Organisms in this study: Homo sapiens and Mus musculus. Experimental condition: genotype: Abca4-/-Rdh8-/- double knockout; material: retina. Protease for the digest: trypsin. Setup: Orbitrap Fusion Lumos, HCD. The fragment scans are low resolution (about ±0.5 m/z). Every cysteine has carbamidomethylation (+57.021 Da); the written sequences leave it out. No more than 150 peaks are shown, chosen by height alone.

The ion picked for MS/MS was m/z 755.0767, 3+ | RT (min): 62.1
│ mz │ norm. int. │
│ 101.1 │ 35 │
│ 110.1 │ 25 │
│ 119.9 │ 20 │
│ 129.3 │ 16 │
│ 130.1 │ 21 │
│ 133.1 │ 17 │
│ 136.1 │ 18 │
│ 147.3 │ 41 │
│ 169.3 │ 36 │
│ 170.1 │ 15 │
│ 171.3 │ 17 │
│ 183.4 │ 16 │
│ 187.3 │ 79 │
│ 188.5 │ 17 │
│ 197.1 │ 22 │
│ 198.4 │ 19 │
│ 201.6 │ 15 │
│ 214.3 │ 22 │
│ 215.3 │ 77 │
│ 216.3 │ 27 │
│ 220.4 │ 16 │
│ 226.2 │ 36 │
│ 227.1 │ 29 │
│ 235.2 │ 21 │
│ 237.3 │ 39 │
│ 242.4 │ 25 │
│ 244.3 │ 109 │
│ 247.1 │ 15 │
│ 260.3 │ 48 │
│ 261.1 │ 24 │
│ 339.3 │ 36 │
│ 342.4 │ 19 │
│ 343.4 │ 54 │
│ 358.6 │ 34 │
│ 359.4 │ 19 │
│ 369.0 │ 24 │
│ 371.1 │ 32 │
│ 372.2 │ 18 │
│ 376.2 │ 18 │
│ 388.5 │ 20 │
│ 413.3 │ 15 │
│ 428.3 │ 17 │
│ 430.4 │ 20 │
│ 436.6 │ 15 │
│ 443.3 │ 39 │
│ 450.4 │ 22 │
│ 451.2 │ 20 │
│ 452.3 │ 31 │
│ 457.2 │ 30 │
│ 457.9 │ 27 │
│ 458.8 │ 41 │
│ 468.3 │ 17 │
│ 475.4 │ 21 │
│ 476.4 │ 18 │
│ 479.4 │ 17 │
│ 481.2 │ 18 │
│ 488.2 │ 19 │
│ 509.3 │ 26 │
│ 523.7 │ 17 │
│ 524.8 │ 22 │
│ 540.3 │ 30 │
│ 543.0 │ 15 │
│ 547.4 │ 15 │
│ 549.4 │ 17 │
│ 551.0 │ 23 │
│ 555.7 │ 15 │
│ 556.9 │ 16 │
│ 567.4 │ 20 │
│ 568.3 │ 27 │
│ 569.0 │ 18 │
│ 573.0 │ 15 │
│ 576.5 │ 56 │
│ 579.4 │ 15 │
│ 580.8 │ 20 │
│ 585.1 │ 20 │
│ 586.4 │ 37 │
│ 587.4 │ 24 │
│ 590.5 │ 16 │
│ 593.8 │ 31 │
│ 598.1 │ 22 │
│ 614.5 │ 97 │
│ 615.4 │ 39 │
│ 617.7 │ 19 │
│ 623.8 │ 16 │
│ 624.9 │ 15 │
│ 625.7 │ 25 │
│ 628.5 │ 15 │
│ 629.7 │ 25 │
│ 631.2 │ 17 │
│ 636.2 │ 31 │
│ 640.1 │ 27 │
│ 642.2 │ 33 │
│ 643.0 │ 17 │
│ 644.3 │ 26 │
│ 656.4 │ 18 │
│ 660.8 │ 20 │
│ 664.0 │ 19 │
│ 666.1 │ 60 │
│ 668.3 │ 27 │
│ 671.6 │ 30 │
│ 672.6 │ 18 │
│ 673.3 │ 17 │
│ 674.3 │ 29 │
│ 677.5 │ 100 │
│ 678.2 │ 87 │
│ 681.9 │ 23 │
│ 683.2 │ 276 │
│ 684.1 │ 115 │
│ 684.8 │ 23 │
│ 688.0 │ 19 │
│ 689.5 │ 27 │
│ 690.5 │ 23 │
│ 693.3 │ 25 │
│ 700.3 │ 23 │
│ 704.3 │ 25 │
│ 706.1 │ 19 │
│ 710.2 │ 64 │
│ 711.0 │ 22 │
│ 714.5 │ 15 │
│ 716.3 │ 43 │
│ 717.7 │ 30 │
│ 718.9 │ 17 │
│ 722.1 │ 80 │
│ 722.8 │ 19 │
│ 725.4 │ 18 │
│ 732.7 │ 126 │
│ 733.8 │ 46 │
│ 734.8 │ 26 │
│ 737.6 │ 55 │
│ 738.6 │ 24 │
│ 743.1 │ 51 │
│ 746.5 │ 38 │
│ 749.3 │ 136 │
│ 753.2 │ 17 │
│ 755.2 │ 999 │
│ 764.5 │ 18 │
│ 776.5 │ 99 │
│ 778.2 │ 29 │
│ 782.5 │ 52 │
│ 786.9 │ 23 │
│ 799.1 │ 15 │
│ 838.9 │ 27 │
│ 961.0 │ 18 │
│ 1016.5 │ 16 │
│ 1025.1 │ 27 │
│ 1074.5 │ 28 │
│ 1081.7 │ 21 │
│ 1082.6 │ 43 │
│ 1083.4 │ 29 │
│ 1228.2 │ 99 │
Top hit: VDQDQNVVHPQLLSLTSQLK at M+1
Conf.: likely, 80%
Other candidates: VDQDQNVVHPQ[Deamidated]LLSLTSQLK - unlikely, 10%
Fragment annotation for the first candidate:
H immonium: 110.1
y1: 147.3
a2: 187.3
b2: 215.3
y2: 260.3
b3: 343.4
y3: 388.5
y4: 475.4
y5: 576.5
b5: 586.4
y11++: 614.5
y12++: 683.2
y6: 689.5
y13++: 732.7
y7: 776.5